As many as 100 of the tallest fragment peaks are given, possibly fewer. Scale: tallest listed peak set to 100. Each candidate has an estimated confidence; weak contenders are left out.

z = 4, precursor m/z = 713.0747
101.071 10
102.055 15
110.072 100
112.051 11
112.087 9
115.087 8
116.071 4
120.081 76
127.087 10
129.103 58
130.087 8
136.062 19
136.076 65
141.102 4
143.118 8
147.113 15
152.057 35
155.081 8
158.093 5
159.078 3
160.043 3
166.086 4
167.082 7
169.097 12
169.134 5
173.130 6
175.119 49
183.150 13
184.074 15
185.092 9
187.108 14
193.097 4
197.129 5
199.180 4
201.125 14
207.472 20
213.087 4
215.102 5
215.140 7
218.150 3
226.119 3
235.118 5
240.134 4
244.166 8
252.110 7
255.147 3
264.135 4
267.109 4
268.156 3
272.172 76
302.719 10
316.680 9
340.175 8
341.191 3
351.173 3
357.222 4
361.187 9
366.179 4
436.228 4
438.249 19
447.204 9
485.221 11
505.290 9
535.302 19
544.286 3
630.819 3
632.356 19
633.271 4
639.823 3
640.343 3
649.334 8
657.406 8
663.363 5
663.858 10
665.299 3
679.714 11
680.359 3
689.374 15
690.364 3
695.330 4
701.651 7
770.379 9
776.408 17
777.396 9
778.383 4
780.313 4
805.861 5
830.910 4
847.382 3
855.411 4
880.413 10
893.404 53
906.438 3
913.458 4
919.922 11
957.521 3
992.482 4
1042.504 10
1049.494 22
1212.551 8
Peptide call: LSRYEEDVGYFNHVEHSGPPPS(+79.97)PR (confidence 99%)
PTMs: phosphorylation on S22 | Precursor mass error: +3.2 ppm | Source protein: Protein phosphatase type 1 complex subunit Hex2/Reg1 (NCU09310, V5IQL7) | Protein positions: 110-133
Assignments: 175.119 y1; 272.172 y2; 633.271 y5; 201.125 b2; 357.222 b3; 649.334 b5; 778.383 b6; 893.404 b7; 447.204 b7^2; 992.482 b8; 1049.494 b9; 1212.551 b10; 805.861 b13^2; 855.411 b14^2; 919.922 b15^2; 158.093 y1-NH3; 255.147 y2-NH3; 341.191 y3-H3PO4; 438.249 y4-H3PO4; 535.302 y5-H3PO4; 268.156 y5-H3PO4^2; 632.356 y6-H3PO4; 316.680 y6-H3PO4^2; 689.374 y7-H3PO4; 776.408 y8-H3PO4; 913.458 y9-H3PO4; 1042.504 y10-H3PO4; 639.823 y12-H3PO4^2; 770.379 y14-H3PO4^2; 880.413 y16-H3PO4^2; 173.130 a2; 127.087 int. GP-CO; 155.081 int. GP; 187.108 int. DV-CO; 215.102 int. DV; 252.110 int. NH; 267.109 int. EH; 366.179 int. HVE; 102.055 immonium E; 110.072 immonium H; 112.087 immonium R-NH3; 120.081 immonium F; 136.076 immonium Y

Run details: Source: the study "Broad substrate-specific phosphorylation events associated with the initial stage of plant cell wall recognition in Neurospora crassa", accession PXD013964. Organism: Neurospora crassa. The sample: strain: FGSC 2489; genotype: wild type; medium: Vogel's salts, pre-grown on 2% sucrose; treatment: D-galacturonic acid + L-rhamnose; dose: 1 mM each; time: 2 minute; extract: IMAC phosphopeptide enrichment. Digested with trypsin. The mass spectrometer used for acquisition was Q Exactive.